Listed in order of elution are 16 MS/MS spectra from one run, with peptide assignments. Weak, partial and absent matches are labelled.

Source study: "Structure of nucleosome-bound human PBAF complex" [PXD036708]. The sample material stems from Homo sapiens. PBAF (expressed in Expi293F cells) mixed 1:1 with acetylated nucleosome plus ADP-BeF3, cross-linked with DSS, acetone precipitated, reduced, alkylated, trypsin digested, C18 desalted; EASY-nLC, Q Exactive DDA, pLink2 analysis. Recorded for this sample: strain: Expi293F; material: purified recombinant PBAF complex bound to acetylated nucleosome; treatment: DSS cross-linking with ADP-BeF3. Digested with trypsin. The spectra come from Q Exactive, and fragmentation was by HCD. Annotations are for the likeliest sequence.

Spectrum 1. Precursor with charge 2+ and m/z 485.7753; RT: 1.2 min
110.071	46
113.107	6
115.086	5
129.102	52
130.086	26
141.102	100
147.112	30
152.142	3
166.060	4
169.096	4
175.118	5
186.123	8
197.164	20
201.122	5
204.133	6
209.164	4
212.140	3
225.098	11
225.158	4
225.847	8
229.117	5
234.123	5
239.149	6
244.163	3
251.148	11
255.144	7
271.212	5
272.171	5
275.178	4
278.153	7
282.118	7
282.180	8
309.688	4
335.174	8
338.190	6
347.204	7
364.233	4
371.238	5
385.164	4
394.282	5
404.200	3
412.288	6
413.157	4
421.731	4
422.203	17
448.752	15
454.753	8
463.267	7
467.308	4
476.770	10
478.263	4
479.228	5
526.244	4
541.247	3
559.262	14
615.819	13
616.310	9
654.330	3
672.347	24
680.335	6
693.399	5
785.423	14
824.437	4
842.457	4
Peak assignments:
| m/z | ion |
|---|---|
| 147.11 | y1 +K |
| 278.15 | y2 +M |
| 335.17 | y3 +G |
| 422.20 | y4 +S |
| 559.26 | y5 +H |
| 672.35 | y6 +L |
| 785.42 | y7 +L |
| 186.12 | b1 +(+57.02)-K |
| 412.29 | b3 +LL |
| 275.18 | b4++ +H |
| 693.40 | b6 +SG |
| 347.20 | b6++ |
| 824.44 | b7 +M |
| 129.10 | y1-H2O |
| 130.09 | y1-NH3 |
| 404.20 | y4-H2O |
| 541.25 | y5-H2O |
| 654.33 | y6-H2O |
| 282.18 | b2-NH3 |
| 394.28 | b3-H2O |
| 309.69 | b5-H2O++ |
| 271.21 | a2 |
| 476.77 | precursor-H2O++ |
| 282.12 | int HSG |
| 364.23 | int LLH |
| 413.16 | int HSGM |
| 110.07 | immonium H |
Interpretation: (+57.02)-KLLHSGMK
Confidence: tentative, 55%
Runners-up: K(+57.02)LLHSGMK [speculative, 20%]
Observed mass: 969.536 Da

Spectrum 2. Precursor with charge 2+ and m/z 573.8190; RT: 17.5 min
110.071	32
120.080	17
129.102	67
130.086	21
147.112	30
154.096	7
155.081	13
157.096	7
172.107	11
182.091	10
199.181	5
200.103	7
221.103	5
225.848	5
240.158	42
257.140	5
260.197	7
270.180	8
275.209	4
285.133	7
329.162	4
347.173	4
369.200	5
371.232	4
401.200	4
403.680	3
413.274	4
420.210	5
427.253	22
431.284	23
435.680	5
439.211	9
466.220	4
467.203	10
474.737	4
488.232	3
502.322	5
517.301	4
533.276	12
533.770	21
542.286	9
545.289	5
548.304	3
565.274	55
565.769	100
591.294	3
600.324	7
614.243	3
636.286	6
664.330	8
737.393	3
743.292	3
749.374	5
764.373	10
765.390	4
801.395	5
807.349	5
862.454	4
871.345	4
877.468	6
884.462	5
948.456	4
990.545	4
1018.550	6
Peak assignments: no assignments
Interpretation: unassigned
Observed mass: 1145.623 Da

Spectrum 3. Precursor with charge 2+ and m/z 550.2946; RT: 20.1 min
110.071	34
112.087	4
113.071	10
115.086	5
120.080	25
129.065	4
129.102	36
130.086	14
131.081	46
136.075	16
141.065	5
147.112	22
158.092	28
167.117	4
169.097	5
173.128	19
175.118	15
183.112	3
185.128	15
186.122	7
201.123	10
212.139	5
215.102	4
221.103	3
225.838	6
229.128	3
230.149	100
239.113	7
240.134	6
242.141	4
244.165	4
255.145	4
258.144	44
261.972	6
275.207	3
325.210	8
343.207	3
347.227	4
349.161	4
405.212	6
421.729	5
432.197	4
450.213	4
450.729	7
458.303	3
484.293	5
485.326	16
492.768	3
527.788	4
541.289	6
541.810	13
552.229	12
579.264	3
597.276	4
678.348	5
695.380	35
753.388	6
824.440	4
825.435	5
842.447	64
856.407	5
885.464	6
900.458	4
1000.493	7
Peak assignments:
| m/z | ion |
|---|---|
| 147.11 | y1 +K |
| 347.23 | y3 +TV |
| 695.38 | y6 +PNH |
| 842.45 | y7 +F |
| 421.73 | y7++ |
| 258.14 | b2 +(+57.02)-TV |
| 405.21 | b3 +F |
| 129.10 | y1-H2O |
| 130.09 | y1-NH3 |
| 678.35 | y6-NH3 |
| 824.44 | y7-H2O |
| 240.13 | b2-H2O |
| 131.08 | a1 |
| 230.15 | a2 |
| 541.29 | precursor-H2O++ |
| 173.13 | int TV-CO |
| 183.11 | int TV-H2O |
| 201.12 | int TV |
| 221.10 | int HT-H2O |
| 239.11 | int HT |
| 349.16 | int PNH |
| 110.07 | immonium H |
| 120.08 | immonium F |
Interpretation: (+57.02)-TVFPNHTVK
Confidence: fair, 65%
Observed mass: 1098.575 Da

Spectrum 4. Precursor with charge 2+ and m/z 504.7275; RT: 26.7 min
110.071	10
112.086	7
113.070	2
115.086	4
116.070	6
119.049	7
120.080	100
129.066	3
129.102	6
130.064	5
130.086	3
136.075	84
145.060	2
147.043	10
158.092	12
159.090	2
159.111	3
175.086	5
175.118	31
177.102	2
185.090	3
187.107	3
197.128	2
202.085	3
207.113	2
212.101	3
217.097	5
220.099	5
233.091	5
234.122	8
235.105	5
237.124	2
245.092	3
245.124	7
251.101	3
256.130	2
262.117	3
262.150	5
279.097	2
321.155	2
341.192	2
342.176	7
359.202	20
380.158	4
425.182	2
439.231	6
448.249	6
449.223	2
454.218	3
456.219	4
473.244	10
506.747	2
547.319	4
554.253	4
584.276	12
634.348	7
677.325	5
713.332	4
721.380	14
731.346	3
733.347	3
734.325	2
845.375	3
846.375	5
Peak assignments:
| m/z | ion |
|---|---|
| 175.12 | y1 +R |
| 262.15 | y2 +S |
| 359.20 | y3 +P |
| 473.24 | y4 +N |
| 237.12 | y4++ |
| 158.09 | y1-NH3 |
| 245.12 | y2-NH3 |
| 341.19 | y3-H2O |
| 342.18 | y3-NH3 |
| 456.22 | y4-NH3 |
| 584.28 | y5-NH3 |
| 731.35 | y6-NH3 |
| 233.09 | a2 |
| 380.16 | a3 |
| 185.09 | int PS |
| 212.10 | int NP |
| 217.10 | int D(-18.01)F-CO |
| 245.09 | int D(-18.01)F |
| 112.09 | immonium R-NH3 |
| 120.08 | immonium F |
| 136.08 | immonium Y |
Interpretation: YD(-18.01)FQNPSR
Confidence: fair, 70%
Observed mass: 1007.440 Da

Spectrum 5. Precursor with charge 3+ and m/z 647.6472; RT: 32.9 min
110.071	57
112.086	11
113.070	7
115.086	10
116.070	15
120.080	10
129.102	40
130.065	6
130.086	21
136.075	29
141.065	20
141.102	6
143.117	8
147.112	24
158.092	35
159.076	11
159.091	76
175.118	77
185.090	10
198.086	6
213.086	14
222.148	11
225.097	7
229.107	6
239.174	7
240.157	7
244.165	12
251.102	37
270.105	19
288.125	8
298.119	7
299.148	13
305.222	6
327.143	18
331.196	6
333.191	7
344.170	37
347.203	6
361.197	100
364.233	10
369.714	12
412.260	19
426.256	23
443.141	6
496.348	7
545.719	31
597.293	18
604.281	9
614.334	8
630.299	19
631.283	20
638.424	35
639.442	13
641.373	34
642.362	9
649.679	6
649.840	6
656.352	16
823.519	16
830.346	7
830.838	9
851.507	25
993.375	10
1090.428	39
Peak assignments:
| m/z | ion |
|---|---|
| 147.11 | y1 +K |
| 244.17 | y2 +P |
| 331.20 | y3 +S |
| 993.38 | y9 |
| 1090.43 | y10 +P |
| 545.72 | y10++ |
| 641.37 | b5 |
| 369.71 | b6++ +P |
| 851.51 | b7 +L |
| 426.26 | b7++ |
| 129.10 | y1-H2O |
| 130.09 | y1-NH3 |
| 361.20 | b6-NH3++ |
| 443.14 | int PDDD |
| 112.09 | immonium R-NH3 |
Interpretation: RK(+57.02)ELGPLPDDDDMASPK
Confidence: speculative, 20%
Runners-up: (+57.02)-RKELGPLPDDDDMASPK [speculative, 10%]; RKE(+57.02)LGPLPDDDDMASPK [speculative, 5%]
Observed mass: 1939.920 Da

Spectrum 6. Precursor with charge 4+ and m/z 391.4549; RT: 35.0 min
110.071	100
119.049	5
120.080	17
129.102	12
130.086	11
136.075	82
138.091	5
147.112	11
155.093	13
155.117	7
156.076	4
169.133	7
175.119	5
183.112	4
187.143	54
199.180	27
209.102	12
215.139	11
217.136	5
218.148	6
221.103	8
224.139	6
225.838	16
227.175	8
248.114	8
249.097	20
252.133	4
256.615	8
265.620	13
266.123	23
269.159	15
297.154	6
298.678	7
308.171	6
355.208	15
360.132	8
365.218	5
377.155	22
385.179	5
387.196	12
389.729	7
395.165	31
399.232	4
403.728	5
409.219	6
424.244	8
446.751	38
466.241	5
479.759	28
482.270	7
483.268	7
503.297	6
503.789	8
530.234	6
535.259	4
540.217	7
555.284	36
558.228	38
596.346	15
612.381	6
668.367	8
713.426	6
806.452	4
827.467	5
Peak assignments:
| m/z | ion |
|---|---|
| 147.11 | y1 +K |
| 218.15 | y2 +A |
| 355.21 | y3 +H |
| 483.27 | y4 +Q |
| 596.35 | y5 +L |
| 298.68 | y5++ |
| 389.73 | y7++ +S(-18.01)I |
| 446.75 | y8++ +N |
| 503.30 | y9++ +L |
| 266.12 | b2 +HQ |
| 395.17 | b3 +E |
| 558.23 | b4 +Y |
| 129.10 | y1-H2O |
| 130.09 | y1-NH3 |
| 466.24 | y4-NH3 |
| 248.11 | b2-H2O |
| 249.10 | b2-NH3 |
| 377.16 | b3-H2O |
| 540.22 | b4-H2O |
| 530.23 | a4 |
| 387.20 | precursor-NH3++++ |
| 155.12 | int S(-18.01)I-CO |
| 183.11 | int S(-18.01)I |
| 199.18 | int IL-CO |
| 209.10 | int HA |
| 227.18 | int IL |
| 297.15 | int LNS(-18.01) |
| 110.07 | immonium H |
| 136.08 | immonium Y |
Interpretation: HQEYLNS(-18.01)ILQHAK
Confidence: good, 85%
Bond coverage: 10 of 12
Observed mass: 1561.790 Da

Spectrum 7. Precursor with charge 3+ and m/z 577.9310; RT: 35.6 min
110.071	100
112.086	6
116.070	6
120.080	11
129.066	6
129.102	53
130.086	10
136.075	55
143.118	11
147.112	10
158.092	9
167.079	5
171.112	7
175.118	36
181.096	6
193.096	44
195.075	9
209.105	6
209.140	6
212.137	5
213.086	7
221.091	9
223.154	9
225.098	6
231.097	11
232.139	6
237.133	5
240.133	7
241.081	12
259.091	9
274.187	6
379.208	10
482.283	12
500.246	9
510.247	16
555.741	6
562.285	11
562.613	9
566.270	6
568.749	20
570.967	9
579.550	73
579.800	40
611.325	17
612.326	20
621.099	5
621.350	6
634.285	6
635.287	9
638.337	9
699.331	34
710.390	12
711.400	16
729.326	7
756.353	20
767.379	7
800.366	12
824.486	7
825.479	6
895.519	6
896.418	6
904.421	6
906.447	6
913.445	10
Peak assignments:
| m/z | ion |
|---|---|
| 175.12 | y1 +R |
| 566.27 | y4 +NNY |
| 729.33 | y5 +Y |
| 800.37 | y6 +A |
| 913.45 | y7 +L |
| 699.33 | y11++ |
| 756.35 | y12++ +N |
| 221.09 | b2 +GY |
| 158.09 | y1-NH3 |
| 896.42 | y7-NH3 |
| 193.10 | a2 |
| 110.07 | immonium H |
| 112.09 | immonium R-NH3 |
| 136.08 | immonium Y |
Interpretation: GYNPYSHLAYNNYR
Confidence: firm, 99%
Bond coverage: 7 of 13
Species: Homo sapiens
Observed mass: 1730.771 Da
Peptide ends: one end was not made by the enzyme

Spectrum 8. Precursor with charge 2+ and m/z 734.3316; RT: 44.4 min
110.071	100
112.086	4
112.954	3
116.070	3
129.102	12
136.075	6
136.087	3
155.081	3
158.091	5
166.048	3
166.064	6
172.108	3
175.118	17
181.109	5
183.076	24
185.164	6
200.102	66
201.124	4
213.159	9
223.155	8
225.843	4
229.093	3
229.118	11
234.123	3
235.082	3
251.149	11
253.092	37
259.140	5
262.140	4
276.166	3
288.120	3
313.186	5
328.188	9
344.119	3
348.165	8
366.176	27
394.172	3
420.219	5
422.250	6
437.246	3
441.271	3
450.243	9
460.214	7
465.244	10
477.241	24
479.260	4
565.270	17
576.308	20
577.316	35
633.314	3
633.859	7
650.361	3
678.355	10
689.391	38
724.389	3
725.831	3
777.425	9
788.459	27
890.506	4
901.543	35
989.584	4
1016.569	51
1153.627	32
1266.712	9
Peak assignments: no assignments
Interpretation: no confident match
Observed mass: 1466.649 Da

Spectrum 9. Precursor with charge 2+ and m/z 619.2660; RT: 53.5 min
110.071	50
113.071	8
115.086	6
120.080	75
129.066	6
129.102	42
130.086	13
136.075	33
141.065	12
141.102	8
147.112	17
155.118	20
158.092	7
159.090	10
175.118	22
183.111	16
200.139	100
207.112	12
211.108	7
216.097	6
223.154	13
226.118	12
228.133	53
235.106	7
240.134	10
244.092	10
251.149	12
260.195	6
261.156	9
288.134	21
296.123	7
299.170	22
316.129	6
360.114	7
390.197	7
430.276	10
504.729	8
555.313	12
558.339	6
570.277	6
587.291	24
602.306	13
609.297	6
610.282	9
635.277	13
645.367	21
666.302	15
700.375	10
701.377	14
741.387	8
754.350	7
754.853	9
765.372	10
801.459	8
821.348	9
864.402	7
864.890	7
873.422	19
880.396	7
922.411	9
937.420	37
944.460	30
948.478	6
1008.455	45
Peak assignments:
| m/z | ion |
|---|---|
| 147.11 | y1 +K |
| 390.20 | y3 +NE |
| 635.28 | y5 +NM |
| 821.35 | y6 +W |
| 922.41 | y7 +T |
| 316.13 | b3 +D(-18.01)AF |
| 129.10 | y1-H2O |
| 130.09 | y1-NH3 |
| 141.07 | a2 |
| 288.13 | a3 |
| 120.08 | immonium F |
| 159.09 | immonium W |
Interpretation: D(-18.01)AFTWNMNEK
Confidence: fair, 70%
Observed mass: 1236.517 Da

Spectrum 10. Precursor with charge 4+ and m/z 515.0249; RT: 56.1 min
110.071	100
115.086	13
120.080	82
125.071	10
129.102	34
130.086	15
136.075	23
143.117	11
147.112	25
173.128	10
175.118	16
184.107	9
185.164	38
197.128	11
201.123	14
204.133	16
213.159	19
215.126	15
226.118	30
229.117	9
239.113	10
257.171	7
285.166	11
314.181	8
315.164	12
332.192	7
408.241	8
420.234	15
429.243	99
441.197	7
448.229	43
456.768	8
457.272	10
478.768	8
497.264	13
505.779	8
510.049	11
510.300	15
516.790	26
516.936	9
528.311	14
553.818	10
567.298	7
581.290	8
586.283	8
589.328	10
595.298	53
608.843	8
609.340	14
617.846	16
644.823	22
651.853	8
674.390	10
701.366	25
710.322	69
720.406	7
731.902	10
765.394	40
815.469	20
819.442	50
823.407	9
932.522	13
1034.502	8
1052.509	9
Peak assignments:
| m/z | ion |
|---|---|
| 147.11 | y1 +K |
| 204.13 | y2 +G |
| 332.19 | y3 +Q |
| 429.24 | y4 +P |
| 215.13 | y4++ |
| 528.31 | y5 +V |
| 553.82 | y10++ |
| 617.85 | y11++ +Q |
| 674.39 | y12++ +L |
| 731.90 | y13++ +D |
| 285.17 | b2 +(+57.02)-RA |
| 448.23 | b3 +Y |
| 595.30 | b4 +F |
| 710.32 | b5 +D |
| 823.41 | b6 +L |
| 1052.51 | b8 +QT |
| 644.82 | b10++ +HV |
| 701.37 | b11++ +I |
| 765.39 | b12++ +Q |
| 129.10 | y1-H2O |
| 130.09 | y1-NH3 |
| 314.18 | y3-H2O |
| 315.16 | y3-NH3 |
| 608.84 | y11-H2O++ |
| 1034.50 | b8-H2O |
| 586.28 | b9-H2O++ |
| 257.17 | a2 |
| 420.23 | a3 |
| 567.30 | a4 |
| 185.16 | int VI-CO |
| 197.13 | int VP |
| 201.12 | int DL-CO |
| 213.16 | int VI |
| 226.12 | int PQ |
| 229.12 | int DL |
| 239.11 | int TH |
| 110.07 | immonium H |
| 120.08 | immonium F |
| 136.08 | immonium Y |
Interpretation: (+57.02)-RAYFDLQTHVIQVPQGK
Confidence: fair, 70%
Observed mass: 2056.070 Da

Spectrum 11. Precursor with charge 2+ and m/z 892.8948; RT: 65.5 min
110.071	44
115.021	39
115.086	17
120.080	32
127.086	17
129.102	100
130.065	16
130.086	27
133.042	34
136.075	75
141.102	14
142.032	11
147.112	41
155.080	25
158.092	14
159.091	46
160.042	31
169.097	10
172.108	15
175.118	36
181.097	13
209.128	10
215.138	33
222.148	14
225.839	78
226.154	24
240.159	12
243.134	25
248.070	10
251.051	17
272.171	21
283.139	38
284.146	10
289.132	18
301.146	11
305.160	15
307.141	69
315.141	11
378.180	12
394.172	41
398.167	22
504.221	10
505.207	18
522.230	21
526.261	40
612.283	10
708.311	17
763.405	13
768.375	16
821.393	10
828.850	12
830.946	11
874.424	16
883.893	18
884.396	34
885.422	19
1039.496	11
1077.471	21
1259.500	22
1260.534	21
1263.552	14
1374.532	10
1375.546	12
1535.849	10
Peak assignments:
| m/z | ion |
|---|---|
| 147.11 | y1 +K |
| 307.14 | y2 +C(+57.02) |
| 394.17 | y3 +S |
| 522.23 | y4 +Q |
| 708.31 | y5 +W |
| 821.39 | y6 +L |
| 1374.53 | y10 |
| 828.85 | y13++ +PGQ |
| 226.15 | b2 +KP |
| 526.26 | b5 +GQN(+0.98) |
| 1077.47 | b9 |
| 1263.55 | b10 +W |
| 129.10 | y1-H2O |
| 130.09 | y1-NH3 |
| 289.13 | y2-H2O |
| 504.22 | y4-H2O |
| 505.21 | y4-NH3 |
| 209.13 | b2-NH3 |
| 883.89 | precursor-H2O++ |
| 884.40 | precursor-NH3++ |
| 283.14 | int PGQ |
| 398.17 | int PGQN(+0.98) |
| 120.08 | immonium F |
| 133.04 | immonium C(cam) |
| 159.09 | immonium W |
| 1375.55 | y10 13C |
Interpretation: KPGQN(+0.98)FMC(+57.02)LWQSC(+57.02)K
Confidence: good, 95%
Bond coverage: 10 of 13
Species: Homo sapiens
Observed mass: 1783.775 Da

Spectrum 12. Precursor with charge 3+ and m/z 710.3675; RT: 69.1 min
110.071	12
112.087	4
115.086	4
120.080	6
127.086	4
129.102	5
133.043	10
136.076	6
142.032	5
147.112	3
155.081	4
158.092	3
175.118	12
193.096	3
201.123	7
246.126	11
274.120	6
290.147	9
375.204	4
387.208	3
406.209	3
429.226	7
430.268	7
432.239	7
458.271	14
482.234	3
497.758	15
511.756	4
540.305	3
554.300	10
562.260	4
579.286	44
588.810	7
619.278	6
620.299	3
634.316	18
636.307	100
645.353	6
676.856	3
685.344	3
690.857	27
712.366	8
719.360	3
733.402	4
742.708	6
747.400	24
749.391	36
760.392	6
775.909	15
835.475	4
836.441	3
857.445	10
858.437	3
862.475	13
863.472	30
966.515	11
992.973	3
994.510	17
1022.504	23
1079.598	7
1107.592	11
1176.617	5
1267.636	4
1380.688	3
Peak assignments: no assignments
Interpretation: no confident match
Observed mass: 2128.081 Da

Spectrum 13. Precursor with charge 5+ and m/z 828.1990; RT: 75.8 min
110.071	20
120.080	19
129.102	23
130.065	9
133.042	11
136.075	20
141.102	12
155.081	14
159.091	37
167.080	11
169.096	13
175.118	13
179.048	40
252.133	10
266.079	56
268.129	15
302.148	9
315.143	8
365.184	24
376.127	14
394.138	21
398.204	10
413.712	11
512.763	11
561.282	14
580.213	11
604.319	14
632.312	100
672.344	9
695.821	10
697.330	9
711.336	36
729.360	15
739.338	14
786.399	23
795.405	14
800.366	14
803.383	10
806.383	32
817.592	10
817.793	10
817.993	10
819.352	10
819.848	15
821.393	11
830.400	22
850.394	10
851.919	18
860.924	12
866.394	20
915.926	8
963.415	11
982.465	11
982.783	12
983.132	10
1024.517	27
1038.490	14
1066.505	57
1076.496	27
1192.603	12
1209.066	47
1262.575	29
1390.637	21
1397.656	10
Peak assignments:
| m/z | ion |
|---|---|
| 175.12 | y1 +R |
| 800.37 | y6 |
| 1397.66 | y11 |
| 866.39 | y14++ +GYN |
| 915.93 | y15++ +V |
| 1066.51 | y18++ +PGF |
| 711.34 | y18+++ |
| 1209.07 | y21++ +PST |
| 806.38 | y21+++ |
| 982.47 | y26+++ |
| 1038.49 | y28+++ +PA |
| 632.31 | b5 |
| 729.36 | b6 +P |
| 365.18 | b6++ |
| 413.71 | b7++ +P |
| 1024.52 | b9 +PT |
| 512.76 | b9++ |
| 1192.60 | b11 +PA |
| 795.41 | b15++ |
| 860.92 | b16++ +M |
| 672.34 | b13-NH3++ |
| 786.40 | b15-H2O++ |
| 851.92 | b16-H2O++ |
| 604.32 | a5 |
| 141.10 | int AP-CO |
| 155.08 | int PG |
| 169.10 | int AP |
| 302.15 | int PGF |
| 398.20 | int PATQ |
| 110.07 | immonium H |
| 120.08 | immonium F |
| 136.08 | immonium Y |
Interpretation: (+57.02)-RPSYAPPPTPAPATQMPSTPGFVGYNPYSHLAYNNYR
Confidence: speculative, 30%
Observed mass: 4135.959 Da

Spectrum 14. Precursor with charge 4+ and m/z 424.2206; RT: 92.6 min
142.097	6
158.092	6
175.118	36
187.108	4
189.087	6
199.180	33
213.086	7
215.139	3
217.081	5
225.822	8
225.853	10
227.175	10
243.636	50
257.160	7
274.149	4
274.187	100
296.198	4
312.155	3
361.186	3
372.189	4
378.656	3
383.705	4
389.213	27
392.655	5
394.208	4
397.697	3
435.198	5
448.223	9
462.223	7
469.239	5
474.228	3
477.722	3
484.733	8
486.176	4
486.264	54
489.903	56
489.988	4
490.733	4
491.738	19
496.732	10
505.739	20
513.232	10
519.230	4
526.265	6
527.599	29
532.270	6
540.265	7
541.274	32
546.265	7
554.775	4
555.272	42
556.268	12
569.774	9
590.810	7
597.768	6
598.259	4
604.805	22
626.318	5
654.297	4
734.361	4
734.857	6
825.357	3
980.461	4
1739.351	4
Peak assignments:
| m/z | ion |
|---|---|
| 175.12 | y1 +R |
| 274.19 | y2 +V |
| 389.21 | y3 +D |
| 486.26 | y4 +P |
| 243.64 | y4++ |
| 513.23 | y9++ |
| 569.77 | y10++ +L |
| 626.32 | y11++ +I |
| 227.18 | b2 +LI |
| 158.09 | y1-NH3 |
| 257.16 | y2-NH3 |
| 372.19 | y3-NH3 |
| 469.24 | y4-NH3 |
| 296.20 | b3-H2O |
| 199.18 | a2 |
| 187.11 | int SV |
| 189.09 | int SE-CO |
| 213.09 | int PD |
| 217.08 | int SE |
| 312.16 | int VPD |
Interpretation: LISEILSESVVPDVR, carrying a calcium ion in place of two protons (+37.947 Da) at an undetermined site
Confidence: good, 90%
Species: Homo sapiens
Observed mass: 1692.853 Da

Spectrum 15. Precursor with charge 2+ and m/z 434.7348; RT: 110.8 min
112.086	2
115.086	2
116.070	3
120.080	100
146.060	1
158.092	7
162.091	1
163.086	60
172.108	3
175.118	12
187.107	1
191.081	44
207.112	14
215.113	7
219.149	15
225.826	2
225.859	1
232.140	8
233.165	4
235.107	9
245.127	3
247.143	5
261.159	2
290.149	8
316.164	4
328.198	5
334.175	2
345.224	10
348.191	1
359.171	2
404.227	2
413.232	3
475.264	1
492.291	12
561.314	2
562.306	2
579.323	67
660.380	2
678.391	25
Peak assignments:
| m/z | ion |
|---|---|
| 175.12 | y1 +R |
| 232.14 | y2 +G |
| 345.22 | y3 +L |
| 492.29 | y4 +F |
| 579.32 | y5 +S |
| 678.39 | y6 +V |
| 191.08 | b1 +(+43.01)-F |
| 290.15 | b2 +V |
| 158.09 | y1-NH3 |
| 215.11 | y2-NH3 |
| 328.20 | y3-NH3 |
| 475.26 | y4-NH3 |
| 561.31 | y5-H2O |
| 660.38 | y6-H2O |
| 359.17 | b3-H2O |
| 163.09 | a1 |
| 187.11 | int VS |
| 207.11 | int SF-CO |
| 233.17 | int FL-CO |
| 235.11 | int SF |
| 261.16 | int FL |
| 316.16 | int VSF-H2O |
| 334.18 | int VSF |
| 348.19 | int SFL |
| 112.09 | immonium R-NH3 |
| 120.08 | immonium F |
Interpretation: (+43.01)-FVSFLGR
Confidence: good, 90%
Bond coverage: 6 of 6
Species: Homo sapiens
Observed mass: 867.455 Da

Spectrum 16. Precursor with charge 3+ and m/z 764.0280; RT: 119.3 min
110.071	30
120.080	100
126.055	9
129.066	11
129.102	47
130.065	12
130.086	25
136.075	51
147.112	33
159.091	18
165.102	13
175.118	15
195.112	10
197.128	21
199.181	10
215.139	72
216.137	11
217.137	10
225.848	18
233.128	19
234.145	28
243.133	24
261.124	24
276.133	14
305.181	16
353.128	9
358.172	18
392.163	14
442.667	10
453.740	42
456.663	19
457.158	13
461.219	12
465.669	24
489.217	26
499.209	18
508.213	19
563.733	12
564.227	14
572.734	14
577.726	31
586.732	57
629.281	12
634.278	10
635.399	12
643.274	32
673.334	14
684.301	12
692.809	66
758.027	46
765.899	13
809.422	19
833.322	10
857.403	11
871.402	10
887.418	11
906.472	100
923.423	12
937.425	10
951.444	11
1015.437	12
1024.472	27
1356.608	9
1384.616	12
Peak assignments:
| m/z | ion |
|---|---|
| 147.11 | y1 +K |
| 234.15 | y2 +S |
| 305.18 | y3 +A |
| 809.42 | y7 |
| 906.47 | y8 +P |
| 453.74 | y8++ |
| 1024.47 | y17++ |
| 243.13 | b2 +EL |
| 1384.62 | b11 |
| 129.10 | y1-H2O |
| 130.09 | y1-NH3 |
| 215.14 | a2 |
| 1356.61 | a11 |
| 758.03 | precursor-H2O+++ |
| 195.11 | int PP |
| 197.13 | int VP |
| 233.13 | int PY-CO |
| 261.12 | int PY |
| 276.13 | int FQ |
| 358.17 | int PPY |
| 392.16 | int PYM |
| 489.22 | int PPYM |
| 673.33 | int PPYMIA |
| 120.08 | immonium F |
| 136.08 | immonium Y |
Interpretation: ELFQEMNIELVPPYMIASK with a calcium ion in place of two protons (+37.947 Da) (unlocalised)
Confidence: tentative, 40%
Observed mass: 2289.062 Da